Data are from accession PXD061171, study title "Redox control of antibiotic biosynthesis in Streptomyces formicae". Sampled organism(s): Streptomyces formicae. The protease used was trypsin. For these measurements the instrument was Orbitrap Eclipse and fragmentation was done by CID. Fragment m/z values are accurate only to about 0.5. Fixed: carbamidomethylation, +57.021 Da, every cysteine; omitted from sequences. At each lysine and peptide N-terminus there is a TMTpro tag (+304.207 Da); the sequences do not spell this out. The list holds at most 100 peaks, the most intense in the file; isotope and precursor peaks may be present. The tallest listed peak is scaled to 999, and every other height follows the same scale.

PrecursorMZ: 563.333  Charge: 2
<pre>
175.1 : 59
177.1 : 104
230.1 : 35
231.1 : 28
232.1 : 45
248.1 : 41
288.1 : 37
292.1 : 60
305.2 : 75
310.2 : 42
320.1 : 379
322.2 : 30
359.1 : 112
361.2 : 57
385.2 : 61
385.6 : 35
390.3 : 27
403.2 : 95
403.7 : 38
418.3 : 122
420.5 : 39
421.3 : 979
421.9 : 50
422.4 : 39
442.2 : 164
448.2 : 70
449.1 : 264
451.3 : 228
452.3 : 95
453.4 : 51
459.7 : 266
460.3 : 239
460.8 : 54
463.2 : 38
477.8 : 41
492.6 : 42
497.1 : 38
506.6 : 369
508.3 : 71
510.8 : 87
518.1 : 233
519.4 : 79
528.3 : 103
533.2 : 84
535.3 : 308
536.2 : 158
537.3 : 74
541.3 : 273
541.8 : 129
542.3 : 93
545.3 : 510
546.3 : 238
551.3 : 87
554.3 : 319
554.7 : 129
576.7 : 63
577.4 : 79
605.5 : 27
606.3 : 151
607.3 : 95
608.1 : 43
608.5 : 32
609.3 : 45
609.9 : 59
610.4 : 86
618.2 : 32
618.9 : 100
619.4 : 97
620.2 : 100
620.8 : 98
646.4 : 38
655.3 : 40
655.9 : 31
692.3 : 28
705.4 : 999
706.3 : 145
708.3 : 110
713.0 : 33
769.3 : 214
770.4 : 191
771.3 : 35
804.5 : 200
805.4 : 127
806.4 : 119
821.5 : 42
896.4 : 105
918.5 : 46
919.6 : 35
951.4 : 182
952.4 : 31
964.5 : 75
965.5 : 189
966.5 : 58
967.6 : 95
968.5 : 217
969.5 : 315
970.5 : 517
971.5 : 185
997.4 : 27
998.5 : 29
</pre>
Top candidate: LTADVFR
Posterior probability: 0.99
Close rivals: none close
Intensity explained: 30% | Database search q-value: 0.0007 | Source protein: Methylmalonyl-CoA mutase (KY5_4988, A0A291QER1) | Position in protein: 187-193 | Neutral mass: 1124.651 Da | Stretches of unproven order: none
Identified fragments:
y1: 175.1
y2-NH3: 305.2
y2: 322.2
a1: 390.3
y3-H2O: 403.2
b1: 418.3
y3: 421.3
y4: 536.2
y4 iso1: 537.3
prec-H2O++: 554.3
y5: 607.3
y5 iso1: 608.1
b4: 705.4
b4 iso1: 706.3
y6: 708.3
b5: 804.5
b5 iso1: 805.4
b6: 951.4
b6 iso1: 952.4